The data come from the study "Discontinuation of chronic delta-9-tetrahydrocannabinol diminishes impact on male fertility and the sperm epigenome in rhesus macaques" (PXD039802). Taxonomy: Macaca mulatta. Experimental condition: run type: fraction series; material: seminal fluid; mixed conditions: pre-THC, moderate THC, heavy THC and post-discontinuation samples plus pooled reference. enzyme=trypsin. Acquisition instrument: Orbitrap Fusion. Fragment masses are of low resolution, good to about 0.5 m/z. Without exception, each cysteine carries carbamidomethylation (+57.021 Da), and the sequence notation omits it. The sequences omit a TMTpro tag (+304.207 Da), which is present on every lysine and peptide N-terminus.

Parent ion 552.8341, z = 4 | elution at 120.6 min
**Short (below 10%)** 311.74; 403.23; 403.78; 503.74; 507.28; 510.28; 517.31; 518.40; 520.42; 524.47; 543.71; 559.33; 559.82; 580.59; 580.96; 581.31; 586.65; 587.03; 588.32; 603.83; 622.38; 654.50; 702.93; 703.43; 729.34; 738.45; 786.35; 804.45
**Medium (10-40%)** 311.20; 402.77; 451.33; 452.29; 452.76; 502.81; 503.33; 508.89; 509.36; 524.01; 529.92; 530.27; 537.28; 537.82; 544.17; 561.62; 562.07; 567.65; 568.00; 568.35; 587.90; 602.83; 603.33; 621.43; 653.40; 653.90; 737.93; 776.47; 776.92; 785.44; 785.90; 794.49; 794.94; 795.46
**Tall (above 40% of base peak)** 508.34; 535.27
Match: EVTVAVTSTPNAILGK (confidence 99%)
Molecular formula: C86[13C]14H172N20[15N]4O30 | Precursor mass error: +2.3 ppm | Intensity explained: 27% | Bond coverage: 8 of 15 | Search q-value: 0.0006 | Stretches of unproven order: E1-A5, T9-A12
Annotation: 451.33 (y1) | 508.34 (y2) | 621.43 (y3) | 559.33 (y8^2+) | 602.83 (y9^2+) | 653.40 (y10^2+) | 804.45 (b5) | 502.81 (b7^2+) | 737.93 (b12^2+) | 794.49 (b13^2+) | 622.38 (y3 M+1)